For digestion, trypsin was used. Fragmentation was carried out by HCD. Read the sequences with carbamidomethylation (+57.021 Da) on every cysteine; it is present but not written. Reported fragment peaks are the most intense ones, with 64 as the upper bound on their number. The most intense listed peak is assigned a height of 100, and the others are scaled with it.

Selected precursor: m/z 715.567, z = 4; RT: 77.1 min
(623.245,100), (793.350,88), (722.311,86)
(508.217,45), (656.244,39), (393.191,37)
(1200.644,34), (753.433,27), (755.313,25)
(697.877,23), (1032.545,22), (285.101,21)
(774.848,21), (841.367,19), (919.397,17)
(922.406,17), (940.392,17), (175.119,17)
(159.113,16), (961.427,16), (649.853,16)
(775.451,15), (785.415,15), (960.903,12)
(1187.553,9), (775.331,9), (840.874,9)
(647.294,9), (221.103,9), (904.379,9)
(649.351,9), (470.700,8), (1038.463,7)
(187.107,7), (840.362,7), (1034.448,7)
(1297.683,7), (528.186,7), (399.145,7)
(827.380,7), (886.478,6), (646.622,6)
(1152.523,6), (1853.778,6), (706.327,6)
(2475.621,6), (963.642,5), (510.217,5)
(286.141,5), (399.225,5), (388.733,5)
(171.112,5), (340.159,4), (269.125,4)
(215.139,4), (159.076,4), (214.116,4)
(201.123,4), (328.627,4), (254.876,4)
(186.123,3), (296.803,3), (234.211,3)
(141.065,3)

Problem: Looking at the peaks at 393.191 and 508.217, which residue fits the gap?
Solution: Difference 115.026, in line with aspartate (D) (residue mass 115.027).

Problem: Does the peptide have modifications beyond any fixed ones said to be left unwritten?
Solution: Yes, the peptide has oxidation on M1.

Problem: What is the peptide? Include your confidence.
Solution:
1) M(+15.99)HNEQVQGLVSHDGMTGTQAVDDMSR (secure)

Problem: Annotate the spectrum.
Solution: 141.065 = int(TG-H2O), 159.076 = int(TG), 159.113 = int(VS-CO), 171.112 = int(GL), 175.119 = y1, 187.107 = int(VS), 221.103 = b2-CH4SO, 285.101 = b2, 286.141 = int(AVD), 328.627 = b5^2, 393.191 = y3, 399.145 = b3, 470.700 = b8^2, 508.217 = y4, 528.186 = b4, 623.245 = y5, 656.244 = b5, 722.311 = y6, 755.313 = b6, 774.848 = b14^2, 793.350 = y7, 840.362 = b15^2, 904.379 = y8-NH3, 919.397 = b17^2, 940.392 = b8

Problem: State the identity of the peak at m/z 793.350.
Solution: m/z 793.350 represents y7, namely the last 7 residues (AVDDMSR), charge 1+.